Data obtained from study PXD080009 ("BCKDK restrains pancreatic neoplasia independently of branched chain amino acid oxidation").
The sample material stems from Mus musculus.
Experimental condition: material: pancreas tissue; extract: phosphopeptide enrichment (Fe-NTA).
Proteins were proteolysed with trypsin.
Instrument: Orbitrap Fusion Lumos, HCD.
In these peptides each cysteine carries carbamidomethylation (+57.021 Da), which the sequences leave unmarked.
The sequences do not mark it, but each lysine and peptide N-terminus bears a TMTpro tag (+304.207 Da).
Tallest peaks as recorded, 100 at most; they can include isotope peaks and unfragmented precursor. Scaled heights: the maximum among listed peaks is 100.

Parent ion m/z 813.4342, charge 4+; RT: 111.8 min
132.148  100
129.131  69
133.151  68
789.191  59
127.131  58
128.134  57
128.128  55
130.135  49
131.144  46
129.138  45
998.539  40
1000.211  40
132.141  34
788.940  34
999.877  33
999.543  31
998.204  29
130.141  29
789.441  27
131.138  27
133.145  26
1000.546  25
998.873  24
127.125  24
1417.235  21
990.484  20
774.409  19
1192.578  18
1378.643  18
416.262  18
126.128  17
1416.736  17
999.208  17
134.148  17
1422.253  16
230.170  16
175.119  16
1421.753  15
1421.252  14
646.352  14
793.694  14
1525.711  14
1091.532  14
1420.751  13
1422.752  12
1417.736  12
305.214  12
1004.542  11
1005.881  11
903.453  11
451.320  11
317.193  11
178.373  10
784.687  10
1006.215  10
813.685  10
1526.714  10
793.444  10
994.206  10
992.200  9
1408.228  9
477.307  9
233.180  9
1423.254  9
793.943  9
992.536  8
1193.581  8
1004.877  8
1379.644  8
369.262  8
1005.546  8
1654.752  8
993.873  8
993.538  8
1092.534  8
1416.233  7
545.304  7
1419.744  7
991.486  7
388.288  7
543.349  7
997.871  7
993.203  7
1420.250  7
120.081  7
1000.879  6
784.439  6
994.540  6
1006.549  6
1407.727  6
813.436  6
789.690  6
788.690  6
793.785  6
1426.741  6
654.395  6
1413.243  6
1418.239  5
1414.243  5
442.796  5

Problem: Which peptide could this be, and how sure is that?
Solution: {"KFS[+79.9663]LKEFGETTSEQTEVAAR": "99%"}

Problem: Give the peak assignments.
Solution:
| m/z | ion |
|---|---|
| 132.148 | reporter ion |
| 129.131 | reporter ion |
| 133.151 | reporter ion |
| 789.191 | precursor-H3PO4++++ M+1 |
| 127.131 | reporter ion |
| 128.134 | reporter ion |
| 128.128 | reporter ion |
| 130.135 | reporter ion |
| 131.144 | reporter ion |
| 129.138 | reporter ion |
| 132.141 | reporter ion |
| 788.940 | precursor-H3PO4++++ |
| 130.141 | reporter ion |
| 789.441 | precursor-H3PO4++++ M+2 |
| 131.138 | reporter ion |
| 133.145 | reporter ion |
| 127.125 | reporter ion |
| 990.484 | y9+ |
| 774.409 | y7+ |
| 1192.578 | y11+ |
| 1378.643 | y13+ |
| 416.262 | y4+ |
| 126.128 | reporter ion |
| 134.148 | reporter ion |
| 175.119 | y1+ |
| 646.352 | y6+ |
| 1525.711 | y14+ |
| 1091.532 | y10+ |
| 305.214 | whole tag |
| 903.453 | y8+ |
| 317.193 | y3+ |
| 813.685 | precursor++++ M+1 |
| 1526.714 | y14+ M+1 |
| 477.307 | b3-H3PO4++ |
| 1193.581 | y11+ M+1 |
| 1379.644 | y13+ M+1 |
| 369.262 | b1++ |
| 1654.752 | y15+ |
| 1092.534 | y10+ M+1 |
| 545.304 | y5+ |
| 991.486 | y9+ M+1 |
| 120.081 | imm F |
| 813.436 | precursor++++ |
| 789.690 | precursor-H3PO4++++ M+3 |
| 442.796 | b2++ |

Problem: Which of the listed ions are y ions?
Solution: y1, y3, y4, y5, y6, y7, y8, y9, y10, y11, y13, y14 and y15.